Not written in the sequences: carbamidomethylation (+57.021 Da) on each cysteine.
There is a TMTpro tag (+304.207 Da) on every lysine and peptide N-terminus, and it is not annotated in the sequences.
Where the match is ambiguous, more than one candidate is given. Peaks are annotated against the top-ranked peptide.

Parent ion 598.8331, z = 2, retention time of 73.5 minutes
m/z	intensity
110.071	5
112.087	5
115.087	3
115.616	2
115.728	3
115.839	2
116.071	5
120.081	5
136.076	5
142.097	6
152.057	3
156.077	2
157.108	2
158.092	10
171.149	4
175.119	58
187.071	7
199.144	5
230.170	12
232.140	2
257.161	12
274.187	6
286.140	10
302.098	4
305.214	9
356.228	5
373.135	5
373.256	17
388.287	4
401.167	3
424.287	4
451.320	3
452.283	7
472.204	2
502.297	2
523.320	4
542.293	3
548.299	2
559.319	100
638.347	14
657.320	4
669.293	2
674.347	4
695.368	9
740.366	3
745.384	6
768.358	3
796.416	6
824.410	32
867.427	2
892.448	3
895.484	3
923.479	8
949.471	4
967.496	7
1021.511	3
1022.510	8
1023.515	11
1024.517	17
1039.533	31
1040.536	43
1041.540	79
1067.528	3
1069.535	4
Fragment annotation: 175.119 [y1], 274.187 [y2], 373.256 [y3], 502.297 [y4], 559.319 [y5], 674.347 [y6], 745.384 [y7], 452.283 [b1], 523.320 [b2], 638.347 [b3], 695.368 [b4], 824.410 [b5], 923.479 [b6], 157.108 [y1-H2O], 158.092 [y1-NH3], 257.161 [y2-NH3], 356.228 [y3-NH3], 542.293 [y5-NH3], 657.320 [y6-NH3], 424.287 [a1], 796.416 [a5], 895.484 [a6], 171.149 [int(VV-CO)], 187.071 [int(AD)], 199.144 [int(VV)], 286.140 [int(GEV)], 302.098 [int(DGE)], 373.135 [int(ADGE)], 401.167 [int(DGEV)], 112.087 [imm. R-NH3], 120.081 [imm. F], 305.214 [intact tag]
Plausible peptides:
1. FADGEVVR (near certain, 99%)
Calculated mass: 1195.6522 Da
Precursor error: -0.4 ppm
Bond coverage: 7 of 7
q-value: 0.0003
Organism: Homo sapiens
Observed mass: 1195.652 Da
Order taken from the database: none

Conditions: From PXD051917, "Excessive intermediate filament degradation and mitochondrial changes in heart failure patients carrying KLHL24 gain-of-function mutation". The sample was sourced from Homo sapiens. Digestion protease: trypsin. Run on Orbitrap Exploris 480, fragmented with HCD.